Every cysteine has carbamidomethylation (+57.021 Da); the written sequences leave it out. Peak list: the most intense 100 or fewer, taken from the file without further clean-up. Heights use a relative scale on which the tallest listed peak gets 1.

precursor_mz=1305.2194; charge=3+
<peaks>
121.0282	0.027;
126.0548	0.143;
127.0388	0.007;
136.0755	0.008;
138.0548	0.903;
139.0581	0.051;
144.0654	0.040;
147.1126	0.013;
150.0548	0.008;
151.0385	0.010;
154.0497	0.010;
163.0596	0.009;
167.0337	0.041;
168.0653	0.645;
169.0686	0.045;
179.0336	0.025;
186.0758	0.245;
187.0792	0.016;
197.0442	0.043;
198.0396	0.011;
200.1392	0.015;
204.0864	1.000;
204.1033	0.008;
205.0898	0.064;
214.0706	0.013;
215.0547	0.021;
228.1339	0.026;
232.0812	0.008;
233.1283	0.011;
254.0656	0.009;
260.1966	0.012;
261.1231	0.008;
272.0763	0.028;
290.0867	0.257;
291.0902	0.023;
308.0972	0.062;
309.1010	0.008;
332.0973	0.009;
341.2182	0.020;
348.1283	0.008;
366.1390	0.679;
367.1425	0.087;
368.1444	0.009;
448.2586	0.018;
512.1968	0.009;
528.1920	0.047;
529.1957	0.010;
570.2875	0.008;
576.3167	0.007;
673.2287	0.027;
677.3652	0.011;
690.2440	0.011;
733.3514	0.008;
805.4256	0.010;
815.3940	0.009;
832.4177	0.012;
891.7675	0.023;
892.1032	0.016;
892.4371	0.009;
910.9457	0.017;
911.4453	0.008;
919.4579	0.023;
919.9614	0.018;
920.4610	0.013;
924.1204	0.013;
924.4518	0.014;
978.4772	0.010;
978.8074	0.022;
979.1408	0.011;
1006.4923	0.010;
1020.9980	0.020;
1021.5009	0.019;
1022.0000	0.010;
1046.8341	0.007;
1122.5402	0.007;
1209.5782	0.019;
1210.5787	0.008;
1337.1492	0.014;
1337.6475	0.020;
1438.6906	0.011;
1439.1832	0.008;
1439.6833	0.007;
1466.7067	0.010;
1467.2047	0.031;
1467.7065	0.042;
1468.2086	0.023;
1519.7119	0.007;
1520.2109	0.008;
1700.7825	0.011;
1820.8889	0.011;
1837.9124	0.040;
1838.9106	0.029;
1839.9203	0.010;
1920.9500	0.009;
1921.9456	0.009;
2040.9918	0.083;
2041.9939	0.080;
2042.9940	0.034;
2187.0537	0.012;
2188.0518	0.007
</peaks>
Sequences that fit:
1. NLINDYVSN(HexNAc4Hex5Fuc1NeuGc1)QTQGMIK [0.90]
Modifications: an N-glycan of composition HexNAc4Hex5Fuc1NeuGc1 on N9 | Precursor mass error: +0.6 ppm | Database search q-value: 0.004 | From protein: Serine protease inhibitor A3K (Serpina3k, P07759) | Location: 177-192 | Organism: Mus musculus | Neutral mass: 3912.636 Da
Fragment annotation: {"138.0548": "ox HexNAc fragment", "139.0581": "ox HexNAc fragment+i", "144.0654": "ox HexNAc fragment", "147.1126": "y1", "168.0653": "ox HexNAc-2H2O", "169.0686": "ox HexNAc-2H2O+i", "186.0758": "ox HexNAc-H2O", "187.0792": "ox HexNAc-H2O+i", "200.1392": "a2", "204.0864": "ox HexNAc", "205.0898": "ox HexNAc+i", "228.1339": "b2", "260.1966": "y2", "290.0867": "ox NeuGc-H2O", "291.0902": "ox NeuGc-H2O+i", "308.0972": "ox NeuGc", "309.1010": "ox NeuGc+i", "341.2182": "b3", "366.1390": "ox HexHexNAc", "367.1425": "ox HexHexNAc+i", "368.1444": "ox HexHexNAc+2i", "448.2586": "y4", "528.1920": "ox Hex2HexNAc", "529.1957": "ox Hex2HexNAc+i", "677.3652": "y6", "805.4256": "y7", "832.4177": "b7", "919.4579": "b8", "920.4610": "b8+i", "1006.4923": "y9", "1020.9980": "Y1^2", "1021.5009": "Y1^2+i", "1022.0000": "Y1^2+2i", "1837.9124": "Y0", "1838.9106": "Y0+i", "1839.9203": "Y0+2i", "2040.9918": "Y1", "2041.9939": "Y1+i", "2042.9940": "Y1+2i", "2187.0537": "Y1+Fuc", "2188.0518": "Y1+Fuc+i"}

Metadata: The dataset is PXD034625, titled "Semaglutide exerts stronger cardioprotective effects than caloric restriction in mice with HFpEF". In terms of species, the sample is from Mus musculus. Conditions of this sample: material: blood plasma. Cleaved with trypsin. Dissociation method: HCD.